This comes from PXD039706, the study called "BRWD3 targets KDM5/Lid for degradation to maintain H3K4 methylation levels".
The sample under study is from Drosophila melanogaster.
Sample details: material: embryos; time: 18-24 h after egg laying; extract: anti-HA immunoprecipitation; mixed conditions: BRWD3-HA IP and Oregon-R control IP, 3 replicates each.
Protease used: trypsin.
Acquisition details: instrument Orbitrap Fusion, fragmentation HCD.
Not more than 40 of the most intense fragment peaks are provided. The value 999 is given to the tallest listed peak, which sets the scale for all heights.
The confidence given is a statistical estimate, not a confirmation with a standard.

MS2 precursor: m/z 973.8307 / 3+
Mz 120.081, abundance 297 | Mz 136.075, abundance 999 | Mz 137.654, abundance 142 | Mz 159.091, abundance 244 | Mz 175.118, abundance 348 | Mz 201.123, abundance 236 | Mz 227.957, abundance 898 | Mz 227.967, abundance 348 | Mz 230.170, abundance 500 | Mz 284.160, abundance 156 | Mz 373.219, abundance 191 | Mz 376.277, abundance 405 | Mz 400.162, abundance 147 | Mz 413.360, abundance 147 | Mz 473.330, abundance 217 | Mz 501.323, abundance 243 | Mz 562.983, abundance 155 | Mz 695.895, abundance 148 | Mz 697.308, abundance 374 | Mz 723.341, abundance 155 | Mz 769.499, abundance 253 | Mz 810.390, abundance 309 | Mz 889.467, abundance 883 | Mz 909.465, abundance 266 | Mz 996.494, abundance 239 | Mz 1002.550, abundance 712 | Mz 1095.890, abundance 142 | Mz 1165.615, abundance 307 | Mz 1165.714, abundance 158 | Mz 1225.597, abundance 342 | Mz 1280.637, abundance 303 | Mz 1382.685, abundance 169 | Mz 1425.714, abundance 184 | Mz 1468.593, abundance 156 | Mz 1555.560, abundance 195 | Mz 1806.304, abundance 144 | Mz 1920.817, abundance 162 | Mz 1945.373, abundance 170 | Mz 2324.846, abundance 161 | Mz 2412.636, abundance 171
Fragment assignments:
175.118  y1
697.308  y5
810.390  y6
909.465  y7
996.494  y8
1225.597  y10
1425.714  y12
501.323  b3
889.467  b6
1002.550  b7
1165.615  b8
1280.637  b9
473.330  a3
201.123  internal LS
120.081  immonium F
136.075  immonium Y
230.170  intact tag
Match: (tmt)-LGTLC(cam)DLYDTLSITQSVIFC(cam)NTR
Estimated confidence: 99%
Close rivals: none
Modified residues: a TMT 6/10/11-plex tag on the N-terminus, carbamidomethylation on C5 and carbamidomethylation on C20
Monoisotopic mass: 2918.4721 Da
Bonds covered: 12 of 22
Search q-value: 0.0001
Precursor neutral mass: 2918.470 Da
Residues whose order the peaks leave open: L1-T3, L4-D6, T10-L11, S12-I13, T14-Q15, F19-T22